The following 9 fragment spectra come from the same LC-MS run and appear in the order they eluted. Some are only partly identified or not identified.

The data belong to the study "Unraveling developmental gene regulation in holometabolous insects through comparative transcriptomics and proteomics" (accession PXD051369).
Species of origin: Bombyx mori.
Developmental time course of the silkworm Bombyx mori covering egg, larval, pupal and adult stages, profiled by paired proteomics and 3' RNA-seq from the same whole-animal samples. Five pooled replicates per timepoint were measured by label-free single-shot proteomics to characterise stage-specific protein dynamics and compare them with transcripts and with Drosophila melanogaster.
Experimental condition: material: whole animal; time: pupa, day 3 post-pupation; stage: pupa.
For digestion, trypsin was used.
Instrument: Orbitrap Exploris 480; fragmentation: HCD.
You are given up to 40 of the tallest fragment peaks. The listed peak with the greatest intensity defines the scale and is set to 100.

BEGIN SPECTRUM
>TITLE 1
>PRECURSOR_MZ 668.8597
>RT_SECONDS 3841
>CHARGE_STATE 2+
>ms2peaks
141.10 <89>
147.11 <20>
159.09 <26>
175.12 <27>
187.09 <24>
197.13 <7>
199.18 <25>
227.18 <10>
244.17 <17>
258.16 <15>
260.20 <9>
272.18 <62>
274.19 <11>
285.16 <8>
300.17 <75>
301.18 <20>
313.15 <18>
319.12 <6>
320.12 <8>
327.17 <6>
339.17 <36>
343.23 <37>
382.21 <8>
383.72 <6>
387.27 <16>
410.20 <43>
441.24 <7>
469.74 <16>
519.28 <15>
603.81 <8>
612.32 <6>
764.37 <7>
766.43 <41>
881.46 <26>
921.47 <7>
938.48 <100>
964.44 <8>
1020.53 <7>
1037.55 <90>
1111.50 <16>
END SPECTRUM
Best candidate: LWVGNGEH[Carbamidomethyl]IVR
Assignment confidence: weak
Also possible: LWVGNGE[Carbamidomethyl]HIVR, very weak
Measured neutral mass: 1335.705 Da
Fragment ions (best match): 938.48 is y8; 1037.55 is y9; 300.17 is b2; 272.18 is a2; 175.12 is y1; 159.09 is imm(W); 881.46 is y7; 387.27 is y3; 469.74 is y8^2; 519.28 is y9^2; 274.19 is y2; 603.81 is y10-NH3^2; 1020.53 is y9-NH3; 441.24 is y7^2; 612.32 is y10^2

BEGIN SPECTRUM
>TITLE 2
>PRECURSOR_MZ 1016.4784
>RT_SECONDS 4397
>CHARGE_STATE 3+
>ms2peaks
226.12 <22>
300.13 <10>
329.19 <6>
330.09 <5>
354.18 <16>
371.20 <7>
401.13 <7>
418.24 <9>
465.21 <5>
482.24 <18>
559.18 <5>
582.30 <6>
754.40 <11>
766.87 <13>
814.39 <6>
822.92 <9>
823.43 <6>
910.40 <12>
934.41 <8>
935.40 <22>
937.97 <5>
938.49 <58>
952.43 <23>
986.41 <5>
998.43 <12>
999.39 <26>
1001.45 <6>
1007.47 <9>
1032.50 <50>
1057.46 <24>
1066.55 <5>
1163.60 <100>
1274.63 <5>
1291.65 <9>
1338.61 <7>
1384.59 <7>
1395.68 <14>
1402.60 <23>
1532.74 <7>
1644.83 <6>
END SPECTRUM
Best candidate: APDTASTHEFPTM[Oxidation]PGAQQPQPSPAAWGPR picked at isotope +1
Assignment confidence: strong
Also possible: APDTASTHEFP[Oxidation]TMPGAQQPQPSPAAWGPR picked at isotope +1, very weak
Matched intensity: 58%
From protein: K Homology domain-containing protein (A0A8R2QUL6)
Measured neutral mass: 3046.413 Da (M+1 peak)
Stretches of unproven order: A1-E9, P11-M13, P14-Q17, P21-S22, P23-W26, G27-R29
Fragment ions (best match): 1163.60 is y11; 938.49 is y9; 1057.46 is b10; 1402.60 is b13; 226.12 is internal QP; 482.24 is internal QQPQ; 354.18 is internal QQP; 910.40 is b9; 754.40 is y7; 822.92 is y16^2; 1291.65 is y12; 1384.59 is b13-H2O; 582.30 is y11^2; 1644.83 is y16; 329.19 is y3; 823.43 is y8-H2O; 814.39 is y16-NH3^2; 1066.55 is y10; 1274.63 is y12-NH3

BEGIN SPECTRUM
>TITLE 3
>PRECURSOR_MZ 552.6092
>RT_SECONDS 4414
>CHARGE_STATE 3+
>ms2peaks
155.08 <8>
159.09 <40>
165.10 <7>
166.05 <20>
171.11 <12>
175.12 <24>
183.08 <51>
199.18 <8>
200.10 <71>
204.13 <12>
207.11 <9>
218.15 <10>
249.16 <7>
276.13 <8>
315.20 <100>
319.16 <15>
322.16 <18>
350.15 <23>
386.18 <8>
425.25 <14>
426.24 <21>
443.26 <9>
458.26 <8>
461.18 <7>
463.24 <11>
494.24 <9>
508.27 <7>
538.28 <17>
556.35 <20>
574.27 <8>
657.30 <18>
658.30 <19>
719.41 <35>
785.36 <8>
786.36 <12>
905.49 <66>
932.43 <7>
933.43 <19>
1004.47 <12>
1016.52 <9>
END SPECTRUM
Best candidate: unidentified
Measured neutral mass: 1654.806 Da

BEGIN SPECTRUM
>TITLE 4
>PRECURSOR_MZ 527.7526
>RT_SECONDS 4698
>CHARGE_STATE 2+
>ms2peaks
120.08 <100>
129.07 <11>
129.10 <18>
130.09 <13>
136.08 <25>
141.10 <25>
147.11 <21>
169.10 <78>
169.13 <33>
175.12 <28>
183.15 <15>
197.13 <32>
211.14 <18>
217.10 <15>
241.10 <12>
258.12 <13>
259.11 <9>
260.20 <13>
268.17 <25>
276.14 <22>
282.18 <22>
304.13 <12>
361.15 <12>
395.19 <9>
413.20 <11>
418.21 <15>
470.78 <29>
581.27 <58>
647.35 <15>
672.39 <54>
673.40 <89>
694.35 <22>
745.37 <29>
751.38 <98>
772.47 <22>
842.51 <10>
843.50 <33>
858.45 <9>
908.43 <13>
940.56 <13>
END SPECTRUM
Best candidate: [Acetyl]-NFGLYNER
Assignment confidence: strong
Matched intensity: 37%
From protein: Aspartate aminotransferase (A0A8R1WID8)
Measured neutral mass: 1053.491 Da
Stretches of unproven order: N1-F2, N6-E7
Fragment ions: 120.08 is imm(F); 751.38 is y6; 581.27 is y4; 175.12 is y1; 136.08 is imm(Y); 694.35 is y5; 276.14 is a2; 418.21 is y3; 361.15 is b3; 304.13 is b2; 129.07 is a1

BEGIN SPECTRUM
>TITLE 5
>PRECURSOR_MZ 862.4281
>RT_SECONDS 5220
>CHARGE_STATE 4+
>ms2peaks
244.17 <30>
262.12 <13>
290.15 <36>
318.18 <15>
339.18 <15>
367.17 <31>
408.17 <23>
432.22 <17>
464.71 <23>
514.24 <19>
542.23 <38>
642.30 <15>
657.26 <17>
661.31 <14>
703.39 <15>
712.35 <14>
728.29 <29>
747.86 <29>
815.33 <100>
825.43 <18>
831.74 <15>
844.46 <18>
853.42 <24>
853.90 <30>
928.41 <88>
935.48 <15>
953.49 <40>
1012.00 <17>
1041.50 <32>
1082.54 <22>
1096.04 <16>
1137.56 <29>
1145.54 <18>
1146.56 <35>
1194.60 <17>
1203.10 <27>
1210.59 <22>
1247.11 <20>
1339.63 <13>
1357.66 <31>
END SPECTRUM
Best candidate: YSPLHNIQPPSENRPEYPATLILSADHDDR picked at isotope +1
Assignment confidence: strong
Matched intensity: 64%
Measured neutral mass: 3445.683 Da (M+1 peak)
Stretches of unproven order: Y1-N6, P9-Y17, P18-A19, H27-D28, D29-R30
Fragment ions: 815.33 is y7; 928.41 is y8; 953.49 is b8; 542.23 is y4; 290.15 is y2; 1146.56 is b20^2; 1041.50 is y9; 1137.56 is y10-NH3; 728.29 is y6; 1203.10 is b21^2; 408.17 is y7^2; 464.71 is y8^2; 1247.11 is y22^2; 825.43 is b7; 1194.60 is b21-NH3^2; 657.26 is y5; 1012.00 is b17^2; 1096.04 is b19^2; 831.74 is y22^3; 703.39 is internal PLHNIQ; 935.48 is b8-H2O; 712.35 is b6

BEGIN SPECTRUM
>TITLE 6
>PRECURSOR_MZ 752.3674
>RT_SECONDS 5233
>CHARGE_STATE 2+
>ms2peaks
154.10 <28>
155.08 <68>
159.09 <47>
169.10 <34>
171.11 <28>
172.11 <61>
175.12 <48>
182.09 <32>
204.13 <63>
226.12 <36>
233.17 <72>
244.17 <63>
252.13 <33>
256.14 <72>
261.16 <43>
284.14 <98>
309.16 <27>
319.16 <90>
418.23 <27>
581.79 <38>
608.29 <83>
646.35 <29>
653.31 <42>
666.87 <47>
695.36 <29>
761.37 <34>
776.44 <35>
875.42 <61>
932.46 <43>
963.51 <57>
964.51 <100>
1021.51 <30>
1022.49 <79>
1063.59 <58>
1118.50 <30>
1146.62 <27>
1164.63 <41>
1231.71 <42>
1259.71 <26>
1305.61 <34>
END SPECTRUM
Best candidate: QAPWFNNDIVN[Deamidated]GK
Assignment confidence: strong
Matched intensity: 20%
From protein: Arylphorin subunit alpha (A0A8R2C8Y4)
Measured neutral mass: 1502.720 Da
Stretches of unproven order: Q1-W4, F5-N7, D8-I9, G12-K13
Fragment ions: 319.16 is y3; 204.13 is y2; 172.11 is a2; 159.09 is imm(W); 182.09 is b2-H2O; 1021.51 is y9; 646.35 is y6; 418.23 is y4

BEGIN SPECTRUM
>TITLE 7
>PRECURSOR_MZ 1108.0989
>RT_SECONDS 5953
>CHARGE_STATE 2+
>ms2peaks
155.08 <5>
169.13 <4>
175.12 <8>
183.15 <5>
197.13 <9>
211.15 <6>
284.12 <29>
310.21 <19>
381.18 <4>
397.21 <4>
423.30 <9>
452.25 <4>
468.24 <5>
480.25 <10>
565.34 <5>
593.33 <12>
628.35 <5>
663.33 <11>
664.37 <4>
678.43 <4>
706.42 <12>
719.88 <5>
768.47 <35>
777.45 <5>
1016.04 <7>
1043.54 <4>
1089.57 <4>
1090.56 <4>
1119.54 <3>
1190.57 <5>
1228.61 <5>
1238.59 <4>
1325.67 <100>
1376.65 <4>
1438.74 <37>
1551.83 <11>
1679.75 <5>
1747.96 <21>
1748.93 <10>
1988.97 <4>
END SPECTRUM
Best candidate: LAPGEPVILPGQC[Carbamidomethyl]DPNIAVVR
Assignment confidence: strong
Matched intensity: 83%
Measured neutral mass: 2214.183 Da
Peptide ends: one end was not made by the enzyme
Stretches of unproven order: L1-A2, P3-E5, P6-V7, G11-Q12, C13-D14, P15-V20
Fragment ions: 1325.67 is y12; 1438.74 is y13; 768.47 is y7; 284.12 is internal PGE; 1747.96 is y16; 310.21 is internal PVI; 593.33 is internal PGEPVI; 1551.83 is y14; 663.33 is y12^2; 480.25 is internal PGEPV; 197.13 is internal PV; 423.30 is internal PVIL; 175.12 is y1; 1016.04 is y19^2; 211.15 is internal LP; 183.15 is internal LP-CO; 719.88 is y13^2; 1228.61 is y11; 777.45 is b8; 155.08 is internal PG; 468.24 is b5; 1043.54 is y9; 169.13 is internal PV-CO; 381.18 is internal PGEP; 664.37 is b7

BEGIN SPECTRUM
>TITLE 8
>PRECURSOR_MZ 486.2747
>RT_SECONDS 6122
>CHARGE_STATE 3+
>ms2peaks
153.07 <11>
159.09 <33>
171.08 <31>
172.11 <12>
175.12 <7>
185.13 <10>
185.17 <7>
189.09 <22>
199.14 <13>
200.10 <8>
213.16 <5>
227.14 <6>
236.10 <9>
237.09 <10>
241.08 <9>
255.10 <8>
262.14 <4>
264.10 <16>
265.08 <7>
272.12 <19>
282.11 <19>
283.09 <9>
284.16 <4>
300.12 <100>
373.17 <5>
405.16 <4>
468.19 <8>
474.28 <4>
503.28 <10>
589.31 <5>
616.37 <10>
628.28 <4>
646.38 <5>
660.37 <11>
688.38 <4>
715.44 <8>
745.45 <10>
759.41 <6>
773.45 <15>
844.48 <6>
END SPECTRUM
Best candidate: QALEDAIVLLQDK picked at isotope +1
Assignment confidence: strong
Matched intensity: 11%
From protein: T-complex protein 1 subunit gamma (101744569, A0A8R1WM51)
Measured neutral mass: 1455.802 Da (M+1 peak)
Stretches of unproven order: Q1-A2, L3-I7, L10-Q11, D12-K13
Fragment ions: 172.11 is a2; 616.37 is y5; 503.28 is y4; 200.10 is b2; 715.44 is y6; 373.17 is y3-NH3; 262.14 is y2

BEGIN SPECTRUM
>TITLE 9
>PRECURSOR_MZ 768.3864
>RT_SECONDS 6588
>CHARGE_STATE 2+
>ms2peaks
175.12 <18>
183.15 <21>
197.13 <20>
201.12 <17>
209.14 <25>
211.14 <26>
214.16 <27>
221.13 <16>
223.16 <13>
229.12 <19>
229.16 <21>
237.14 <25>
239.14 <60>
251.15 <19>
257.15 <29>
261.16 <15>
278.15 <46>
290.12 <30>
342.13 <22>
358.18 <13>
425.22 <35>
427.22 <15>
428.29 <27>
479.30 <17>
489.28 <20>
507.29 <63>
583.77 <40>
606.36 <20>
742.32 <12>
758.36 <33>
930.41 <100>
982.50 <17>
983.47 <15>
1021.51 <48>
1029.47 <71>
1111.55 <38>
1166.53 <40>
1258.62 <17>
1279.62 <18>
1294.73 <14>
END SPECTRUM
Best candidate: [Acetyl]-LTLHVGDGFEFMK
Assignment confidence: moderate
Measured neutral mass: 1534.758 Da
Fragment ions: 930.41 is y8; 1029.47 is y9; 507.29 is b4; 239.14 is b2-H2O; 278.15 is y2; 1166.53 is y10; 583.77 is y10^2; 1111.55 is b10; 425.22 is y3; 758.36 is y6; 257.15 is b2; 237.14 is internal HV; 209.14 is internal HV-CO; 229.16 is a2; 489.28 is b4-H2O; 606.36 is b5; 251.15 is internal LH; 1279.62 is y11; 982.50 is b9; 1258.62 is b11; 479.30 is a4; 223.16 is internal LH-CO